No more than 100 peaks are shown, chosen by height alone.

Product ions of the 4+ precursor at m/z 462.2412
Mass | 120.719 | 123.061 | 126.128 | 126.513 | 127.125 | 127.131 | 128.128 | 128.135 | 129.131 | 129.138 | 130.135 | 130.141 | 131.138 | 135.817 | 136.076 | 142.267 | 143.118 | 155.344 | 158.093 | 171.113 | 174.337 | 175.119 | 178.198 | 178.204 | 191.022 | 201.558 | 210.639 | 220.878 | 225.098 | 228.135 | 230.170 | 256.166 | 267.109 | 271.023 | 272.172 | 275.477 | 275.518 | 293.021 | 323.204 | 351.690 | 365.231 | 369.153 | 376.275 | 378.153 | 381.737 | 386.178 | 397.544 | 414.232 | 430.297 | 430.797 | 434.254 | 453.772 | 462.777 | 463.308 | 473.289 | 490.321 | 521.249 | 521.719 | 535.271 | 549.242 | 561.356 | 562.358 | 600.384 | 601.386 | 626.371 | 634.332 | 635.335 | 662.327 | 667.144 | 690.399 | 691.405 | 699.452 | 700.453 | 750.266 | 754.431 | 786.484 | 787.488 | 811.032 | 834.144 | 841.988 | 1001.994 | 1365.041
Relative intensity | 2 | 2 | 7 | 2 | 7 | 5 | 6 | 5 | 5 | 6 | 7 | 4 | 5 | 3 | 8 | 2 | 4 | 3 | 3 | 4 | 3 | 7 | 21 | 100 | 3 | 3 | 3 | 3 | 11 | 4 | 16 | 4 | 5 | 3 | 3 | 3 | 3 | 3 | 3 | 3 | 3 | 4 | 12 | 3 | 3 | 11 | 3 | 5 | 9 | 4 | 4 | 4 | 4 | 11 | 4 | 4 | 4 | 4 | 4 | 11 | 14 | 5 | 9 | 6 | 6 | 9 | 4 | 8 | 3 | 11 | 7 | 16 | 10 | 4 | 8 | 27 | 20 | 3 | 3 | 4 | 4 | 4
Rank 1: NDRYIVNGSHEANK(+229.16) (confidence 99%)
Modified residues: a TMT 6/10/11-plex tag on K14 | Monoisotopic mass: 1844.9332 Da | Backbone bonds with an ion: 8 of 13 | Protein: Eukaryotic translation initiation factor 5 (Eif5, P59325) | Residues: 71-84 | Taxon: Mus musculus | Measured neutral mass: 1844.936 Da | Residues the ladder does not order: N1-R3, V6-S9
Assigned peaks: 230.17 (intact tag); 561.36 (y3); 376.28 (y1); 386.18 (b3); 549.24 (b4); 690.40 (y4); 634.33 (a5); 662.33 (b5); 136.08 (imm(Y)); 126.13 (reporter ion); 691.41 (y4 isotope); 130.14 (reporter ion); 127.13 (reporter ion); 129.14 (reporter ion); 128.13 (reporter ion); 414.23 (y5++); 562.36 (y3 isotope); 128.14 (reporter ion); 129.13 (reporter ion); 131.14 (reporter ion); 127.13 (reporter ion); 635.34 (a5 isotope); 521.25 (a4); 369.15 (b3-NH3); 130.14 (reporter ion); 490.32 (y2); 473.29 (y2-NH3)

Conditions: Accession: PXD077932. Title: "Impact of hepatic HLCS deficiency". The analysed material came from Mus musculus. Conditions of this sample: run type: fraction series; material: liver; genotype: Hlcs floxed; time: 24 h fasted; tmt mix: eGFP-injected control and iCre-injected Hlcs liver knockout; fraction: 5. Enzyme: trypsin. Instrument and fragmentation method: Orbitrap Fusion Lumos, HCD.